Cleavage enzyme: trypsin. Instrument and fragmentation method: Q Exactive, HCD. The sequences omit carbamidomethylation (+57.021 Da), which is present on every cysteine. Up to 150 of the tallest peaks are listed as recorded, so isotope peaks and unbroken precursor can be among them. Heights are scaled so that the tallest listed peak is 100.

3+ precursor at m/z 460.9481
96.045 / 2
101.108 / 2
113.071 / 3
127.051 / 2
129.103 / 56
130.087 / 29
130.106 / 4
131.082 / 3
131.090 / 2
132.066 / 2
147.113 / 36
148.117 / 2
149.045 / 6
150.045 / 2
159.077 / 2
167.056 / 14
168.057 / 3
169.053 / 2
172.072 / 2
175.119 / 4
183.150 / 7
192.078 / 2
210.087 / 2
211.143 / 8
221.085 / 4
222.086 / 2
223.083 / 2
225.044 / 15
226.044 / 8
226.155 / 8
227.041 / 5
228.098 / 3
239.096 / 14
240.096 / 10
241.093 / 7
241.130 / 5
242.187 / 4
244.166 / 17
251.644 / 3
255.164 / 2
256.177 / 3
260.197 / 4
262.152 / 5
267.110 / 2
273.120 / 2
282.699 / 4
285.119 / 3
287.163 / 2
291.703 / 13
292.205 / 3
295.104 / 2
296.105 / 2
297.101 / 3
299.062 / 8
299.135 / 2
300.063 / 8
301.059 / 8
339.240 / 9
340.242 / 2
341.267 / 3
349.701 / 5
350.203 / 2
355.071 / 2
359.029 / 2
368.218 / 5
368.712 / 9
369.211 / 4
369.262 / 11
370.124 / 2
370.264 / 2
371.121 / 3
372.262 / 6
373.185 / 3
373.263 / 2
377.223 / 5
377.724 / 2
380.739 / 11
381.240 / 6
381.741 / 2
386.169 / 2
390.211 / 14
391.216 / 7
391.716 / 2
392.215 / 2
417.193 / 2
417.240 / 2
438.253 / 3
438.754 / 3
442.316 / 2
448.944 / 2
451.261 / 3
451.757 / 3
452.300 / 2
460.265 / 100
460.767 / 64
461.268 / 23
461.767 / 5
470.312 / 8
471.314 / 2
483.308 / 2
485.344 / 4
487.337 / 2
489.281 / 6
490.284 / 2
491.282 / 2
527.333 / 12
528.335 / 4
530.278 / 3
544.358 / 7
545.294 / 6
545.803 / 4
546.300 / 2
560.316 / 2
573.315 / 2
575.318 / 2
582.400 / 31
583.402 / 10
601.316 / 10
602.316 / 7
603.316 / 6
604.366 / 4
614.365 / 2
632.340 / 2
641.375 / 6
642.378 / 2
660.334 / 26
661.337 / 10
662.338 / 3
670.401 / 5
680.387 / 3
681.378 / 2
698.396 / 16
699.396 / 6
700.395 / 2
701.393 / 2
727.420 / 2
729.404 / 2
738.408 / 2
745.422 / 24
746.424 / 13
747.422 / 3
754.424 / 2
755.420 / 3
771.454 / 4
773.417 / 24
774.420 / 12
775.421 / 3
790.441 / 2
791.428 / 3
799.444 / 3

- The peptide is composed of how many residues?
  Residues: 13.

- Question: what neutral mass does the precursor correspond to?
  With 1.00728 as the proton mass, (m/z − 1.00728) × 3 = 1379.822 Da.

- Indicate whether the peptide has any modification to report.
  Nope.

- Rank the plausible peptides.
  RVLTGNGTPLKPK [99%]

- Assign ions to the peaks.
  129.103 = y1-H2O | 147.113 = y1 | 582.400 = y5 | 130.087 = y1-NH3 | 244.166 = y2 | 698.396 = b7 | 291.703 = y5++ | 527.333 = b5 | 369.262 = b3 | 583.402 = y5 13C | 339.240 = int(PLK) | 226.155 = y2-H2O | 470.312 = b4 | 372.262 = y3 | 641.375 = b6 | 699.396 = b7 13C | 670.401 = a7 | 349.701 = b7++ | 485.344 = y4 | 528.335 = b5 13C | 130.106 = y1-H2O 13C | 771.454 = a8 | 292.205 = y5++ 13C | 256.177 = b2 | 680.387 = b7-H2O | 799.444 = b8 | 341.267 = a3 | 370.264 = b3 13C | 452.300 = b4-H2O | 350.203 = b7++ 13C | 642.378 = b6 13C | 700.395 = b7 13C2 | 442.316 = a4 | 340.242 = int(PLK) 13C | 255.164 = b5-H2O++ | 148.117 = y1 13C | 471.314 = b4 13C | 101.108 = imm. K | 131.090 = y1-NH3 13C | 273.120 = int(TGN) | 373.263 = y3 13C

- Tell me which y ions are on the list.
  y1, y2, y3, y4 and y5.

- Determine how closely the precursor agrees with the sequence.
  Theoretical m/z = 460.9489, thus error = -1.7 ppm.